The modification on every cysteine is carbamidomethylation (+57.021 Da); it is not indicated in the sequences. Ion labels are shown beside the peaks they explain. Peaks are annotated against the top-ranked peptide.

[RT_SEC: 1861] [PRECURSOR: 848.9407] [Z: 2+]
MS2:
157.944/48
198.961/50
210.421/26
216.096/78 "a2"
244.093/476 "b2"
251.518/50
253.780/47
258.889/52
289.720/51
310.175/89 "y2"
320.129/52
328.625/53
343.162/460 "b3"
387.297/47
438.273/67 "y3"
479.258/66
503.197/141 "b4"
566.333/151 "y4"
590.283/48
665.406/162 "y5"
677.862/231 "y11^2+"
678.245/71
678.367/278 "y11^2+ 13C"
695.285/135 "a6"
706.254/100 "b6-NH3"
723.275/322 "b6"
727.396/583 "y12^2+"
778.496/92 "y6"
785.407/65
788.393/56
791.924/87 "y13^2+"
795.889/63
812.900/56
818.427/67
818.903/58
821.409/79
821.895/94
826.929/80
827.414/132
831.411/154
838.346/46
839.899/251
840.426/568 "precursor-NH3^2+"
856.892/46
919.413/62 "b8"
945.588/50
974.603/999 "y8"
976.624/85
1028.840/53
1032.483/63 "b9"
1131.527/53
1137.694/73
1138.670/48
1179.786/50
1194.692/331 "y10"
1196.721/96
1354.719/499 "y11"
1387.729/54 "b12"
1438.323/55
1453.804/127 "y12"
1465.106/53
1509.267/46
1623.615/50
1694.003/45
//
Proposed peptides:
1. NEVCGYPVIVQKYK (confidence 0.99)
Theoretical neutral mass: 1695.8654 Da | Precursor error: +0.8 ppm | Share of listed intensity explained: 70% | Neutral mass: 1695.867 Da | Order not fixed by the main ion series: G5-Y6, P7-V8, Y13-K14

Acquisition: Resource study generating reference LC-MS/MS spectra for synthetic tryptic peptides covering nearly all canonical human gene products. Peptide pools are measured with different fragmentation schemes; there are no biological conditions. Fragmented by HCD. No biological sample was used; the peptides were synthesised.